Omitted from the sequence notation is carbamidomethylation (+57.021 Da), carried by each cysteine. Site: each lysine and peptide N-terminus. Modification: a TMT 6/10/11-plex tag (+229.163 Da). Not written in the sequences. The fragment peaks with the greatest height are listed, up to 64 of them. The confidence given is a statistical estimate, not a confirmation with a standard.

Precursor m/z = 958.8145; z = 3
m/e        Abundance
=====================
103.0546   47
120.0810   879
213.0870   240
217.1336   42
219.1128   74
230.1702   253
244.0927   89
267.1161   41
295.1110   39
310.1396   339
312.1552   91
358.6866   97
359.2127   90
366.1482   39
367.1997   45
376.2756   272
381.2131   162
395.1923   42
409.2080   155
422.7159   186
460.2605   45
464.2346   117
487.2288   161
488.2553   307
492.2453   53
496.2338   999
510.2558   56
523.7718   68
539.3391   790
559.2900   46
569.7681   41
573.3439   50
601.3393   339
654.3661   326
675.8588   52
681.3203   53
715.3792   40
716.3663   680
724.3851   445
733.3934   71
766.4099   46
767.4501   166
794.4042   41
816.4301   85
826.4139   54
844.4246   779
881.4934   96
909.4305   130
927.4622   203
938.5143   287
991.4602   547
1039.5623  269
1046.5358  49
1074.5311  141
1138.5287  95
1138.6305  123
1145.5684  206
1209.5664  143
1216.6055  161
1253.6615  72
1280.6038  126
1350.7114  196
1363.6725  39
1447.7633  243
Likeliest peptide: EEIDQM(+15.99)FAAFPPDVTGNLDYK [confident]
Modified residues: oxidation on M6
Monoisotopic mass: 2873.4199 Da
Matched intensity: 80%
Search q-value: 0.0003
Protein: Myosin regulatory light chain 2, ventricular/cardiac muscle isoform (Myl2, P51667)
Organism: Mus musculus
Residues whose order the peaks leave open: none
Labelled peaks: 120.0810 (immonium F), 213.0870 (int(PD)), 219.1128 (int(FA)), 230.1702 (whole tag), 244.0927 (int(DQ)), 267.1161 (int(M(+15.99)F-CO)), 295.1110 (int(M(+15.99)F)), 310.1396 (int(PPD)), 312.1552 (int(PDV)), 359.2127 (b1+), 366.1482 (int(M(+15.99)FA)), 376.2756 (y1+), 409.2080 (int(PPDV)), 460.2605 (a2+), 488.2553 (b2+), 510.2558 (int(PPDVT)), 539.3391 (y2+), 573.3439 (a3+), 601.3393 (b3+), 654.3661 (y3+), 675.8588 (y10++), 715.3792 (y11-H2O++), 716.3663 (b4+), 724.3851 (y11++), 767.4501 (y4+), 816.4301 (a5+), 826.4139 (b5-H2O+), 844.4246 (b5+), 881.4934 (y5+), 927.4622 (b6-CH4SO+), 938.5143 (y6+), 991.4602 (b6+), 1039.5623 (y7+), 1074.5311 (b7-CH4SO+), 1138.5287 (b7+), 1138.6305 (y8+), 1145.5684 (b8-CH4SO+), 1209.5664 (b8+), 1216.6055 (b9-CH4SO+), 1253.6615 (y9+), 1280.6038 (b9+), 1350.7114 (y10+), 1363.6725 (b10-CH4SO+), 1447.7633 (y11+)

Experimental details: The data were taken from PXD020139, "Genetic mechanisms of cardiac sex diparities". Sample from Mus musculus. Recorded for this sample: material: heart; mixed conditions: sexes and strains or genotypes in one TMT set; fraction: 3. Proteolysis was carried out with trypsin. Setup: Q Exactive HF, HCD.